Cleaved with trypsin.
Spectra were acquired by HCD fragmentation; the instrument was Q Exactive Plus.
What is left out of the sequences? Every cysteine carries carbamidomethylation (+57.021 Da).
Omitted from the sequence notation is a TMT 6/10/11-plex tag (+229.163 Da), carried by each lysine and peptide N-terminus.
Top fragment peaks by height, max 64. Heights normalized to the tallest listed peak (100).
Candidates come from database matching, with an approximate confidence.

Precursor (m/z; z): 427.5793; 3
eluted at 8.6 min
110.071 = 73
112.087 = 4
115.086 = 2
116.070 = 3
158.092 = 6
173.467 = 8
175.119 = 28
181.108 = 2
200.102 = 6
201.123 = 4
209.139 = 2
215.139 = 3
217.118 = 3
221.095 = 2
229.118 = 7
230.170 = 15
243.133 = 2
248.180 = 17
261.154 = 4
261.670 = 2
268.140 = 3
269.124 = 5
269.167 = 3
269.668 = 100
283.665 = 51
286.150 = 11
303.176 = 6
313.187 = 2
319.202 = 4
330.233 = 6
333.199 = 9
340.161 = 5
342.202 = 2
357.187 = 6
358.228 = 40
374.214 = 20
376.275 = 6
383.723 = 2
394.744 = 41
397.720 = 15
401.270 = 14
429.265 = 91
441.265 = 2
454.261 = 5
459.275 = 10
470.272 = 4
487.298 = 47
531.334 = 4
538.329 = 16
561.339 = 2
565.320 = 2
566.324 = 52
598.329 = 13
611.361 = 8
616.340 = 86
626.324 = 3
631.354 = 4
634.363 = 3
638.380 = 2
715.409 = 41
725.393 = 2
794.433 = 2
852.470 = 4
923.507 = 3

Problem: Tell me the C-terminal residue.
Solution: Arginine (R)

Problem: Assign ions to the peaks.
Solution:
* 110.071 = imm(H)
* 112.087 = imm(R-NH3)
* 158.092 = y1-NH3
* 175.119 = y1
* 200.102 = internal AQ
* 201.123 = internal VE-CO
* 215.139 = internal EL-CO
* 229.118 = internal VE
* 230.170 = whole tag
* 243.133 = internal EL
* 283.665 = b3++
* 286.150 = y2-NH3
* 303.176 = y2
* 313.187 = internal LAQ
* 330.233 = a1
* 333.199 = b4++
* 342.202 = internal VEL
* 357.187 = y3-NH3
* 358.228 = b1
* 374.214 = y3
* 397.720 = b5++
* 401.270 = a2
* 429.265 = b2
* 454.261 = b6++
* 470.272 = y4-NH3
* 487.298 = y4
* 538.329 = a3
* 566.324 = b3
* 598.329 = y5-H2O
* 616.340 = y5
* 715.409 = y6
* 794.433 = b5
* 852.470 = y7
* 923.507 = y8

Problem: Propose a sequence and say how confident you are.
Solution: QAHVELAQR (prob. 99%)